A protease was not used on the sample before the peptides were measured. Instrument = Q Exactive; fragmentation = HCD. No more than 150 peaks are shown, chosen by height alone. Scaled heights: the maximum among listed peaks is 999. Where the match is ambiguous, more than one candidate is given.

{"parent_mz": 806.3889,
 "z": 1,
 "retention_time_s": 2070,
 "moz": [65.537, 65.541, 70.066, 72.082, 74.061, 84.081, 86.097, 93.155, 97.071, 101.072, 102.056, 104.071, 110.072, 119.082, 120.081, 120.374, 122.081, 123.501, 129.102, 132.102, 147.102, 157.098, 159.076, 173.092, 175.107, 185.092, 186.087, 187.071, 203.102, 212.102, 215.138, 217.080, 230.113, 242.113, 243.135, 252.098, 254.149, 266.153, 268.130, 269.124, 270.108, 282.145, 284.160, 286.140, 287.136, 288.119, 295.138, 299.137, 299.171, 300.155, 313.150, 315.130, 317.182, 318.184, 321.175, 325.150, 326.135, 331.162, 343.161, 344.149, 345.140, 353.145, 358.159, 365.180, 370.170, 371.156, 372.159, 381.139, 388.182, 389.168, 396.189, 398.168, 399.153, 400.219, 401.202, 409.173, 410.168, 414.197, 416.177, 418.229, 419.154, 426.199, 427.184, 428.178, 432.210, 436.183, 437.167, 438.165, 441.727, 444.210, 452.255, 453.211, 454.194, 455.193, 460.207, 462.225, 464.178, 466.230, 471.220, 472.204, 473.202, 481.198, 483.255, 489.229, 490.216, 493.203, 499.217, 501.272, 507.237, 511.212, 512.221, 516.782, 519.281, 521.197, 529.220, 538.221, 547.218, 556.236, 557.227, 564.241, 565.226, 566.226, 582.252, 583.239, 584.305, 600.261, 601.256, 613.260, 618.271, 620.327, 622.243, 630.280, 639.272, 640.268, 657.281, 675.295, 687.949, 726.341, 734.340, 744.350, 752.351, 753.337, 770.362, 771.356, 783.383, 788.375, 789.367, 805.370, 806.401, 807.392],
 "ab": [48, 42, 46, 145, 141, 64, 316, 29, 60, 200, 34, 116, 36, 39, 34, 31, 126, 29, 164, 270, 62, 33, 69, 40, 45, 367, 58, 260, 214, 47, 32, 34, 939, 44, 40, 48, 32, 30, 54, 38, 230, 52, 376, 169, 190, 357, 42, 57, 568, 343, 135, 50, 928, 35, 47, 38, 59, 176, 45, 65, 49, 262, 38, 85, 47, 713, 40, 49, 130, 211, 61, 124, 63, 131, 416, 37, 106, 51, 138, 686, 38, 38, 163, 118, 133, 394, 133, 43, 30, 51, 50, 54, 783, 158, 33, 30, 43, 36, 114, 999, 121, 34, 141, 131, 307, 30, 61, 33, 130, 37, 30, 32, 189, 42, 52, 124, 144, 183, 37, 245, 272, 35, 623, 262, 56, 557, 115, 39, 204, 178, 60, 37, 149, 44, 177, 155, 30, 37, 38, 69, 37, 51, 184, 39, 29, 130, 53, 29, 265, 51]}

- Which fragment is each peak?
  132.102 [y1], 317.182 [y3], 418.229 [y4], 519.281 [y5], 620.327 [y6], 187.071 [b2], 288.119 [b3], 389.168 [b4], 490.216 [b5], 618.271 [b6], 675.295 [b7], 299.171 [y3-18], 400.219 [y4-18], 401.202 [y4-17], 501.272 [y5-18], 371.156 [b4-18], 472.204 [b5-18], 600.261 [b6-18], 601.256 [b6-17], 657.281 [b7-18], 159.076 [a2], 788.375 [prec-18], 789.367 [prec-17], 269.124 [int(TQG-18)], 287.136 [int(TQG)], 313.150 [int(TTQ-18)], 331.162 [int(TTQ)], 388.182 [int(TTQG)], 432.210 [int(TTTQ)], 74.061 [T immonium], 86.097 [L/I immonium], 101.072 [Q immonium], 102.056 [E immonium], 318.184 [y3 isotope], 372.159 [b4-18 isotope]

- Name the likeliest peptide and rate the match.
  1. GETTTQGL: secure, 99%

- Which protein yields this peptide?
  Fructose-bisphosphate aldolase C (ALDOC, P09972), residues 121 to 128 (shared; other genes: 1).

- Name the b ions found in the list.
  b2, b3, b4, b5, b6 and b7.

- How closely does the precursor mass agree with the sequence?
  Since the calculated m/z is 806.3890, the error works out to -0.2 ppm.

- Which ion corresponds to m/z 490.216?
  The ion b5 gives the peak at m/z 490.216; it corresponds to the first 5 residues (GETTT), charge 1+.